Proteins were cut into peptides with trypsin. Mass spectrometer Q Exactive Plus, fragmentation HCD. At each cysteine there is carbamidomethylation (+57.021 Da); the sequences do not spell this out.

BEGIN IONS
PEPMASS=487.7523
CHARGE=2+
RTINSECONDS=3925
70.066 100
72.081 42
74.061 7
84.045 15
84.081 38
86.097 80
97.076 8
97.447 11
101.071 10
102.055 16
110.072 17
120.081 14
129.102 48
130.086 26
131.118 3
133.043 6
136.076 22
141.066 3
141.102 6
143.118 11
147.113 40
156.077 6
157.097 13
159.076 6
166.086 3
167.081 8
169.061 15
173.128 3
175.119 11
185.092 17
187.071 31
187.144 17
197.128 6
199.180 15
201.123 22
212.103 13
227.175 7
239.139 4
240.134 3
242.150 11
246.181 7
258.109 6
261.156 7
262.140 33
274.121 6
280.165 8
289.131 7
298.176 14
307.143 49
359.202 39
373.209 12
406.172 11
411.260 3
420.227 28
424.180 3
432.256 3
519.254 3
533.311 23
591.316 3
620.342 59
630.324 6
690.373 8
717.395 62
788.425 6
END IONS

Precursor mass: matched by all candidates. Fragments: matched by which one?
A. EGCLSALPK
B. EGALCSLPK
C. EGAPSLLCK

(C)

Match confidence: 0.99
Explained peaks:
* 70.066 = imm P
* 86.097 = imm L/I
* 717.395 = y6
* 620.342 = y5
* 307.143 = y2
* 129.102 = y1-H2O
* 147.113 = y1
* 359.202 = y6^2
* 84.081 = imm K-NH3
* 187.071 = b2
* 420.227 = y3
* 130.086 = y1-NH3
* 533.311 = y4
* 201.123 = int. SL
* 185.092 = int. PS
* 102.055 = a1
* 199.180 = int. LL-CO
* 84.045 = imm E-H2O
* 169.061 = b2-H2O
* 298.176 = int. PSL
* 157.097 = int. PS-CO
* 280.165 = int. PSL-H2O
* 167.081 = int. PS-H2O
* 289.131 = y2-H2O
* 227.175 = int. LL
* 274.121 = int. LC
* 133.043 = imm C(cam)
* 788.425 = y7
* 159.076 = a2
* 258.109 = b3
* 173.128 = int. SL-CO
* 424.180 = b5-H2O
* 411.260 = int. PSLL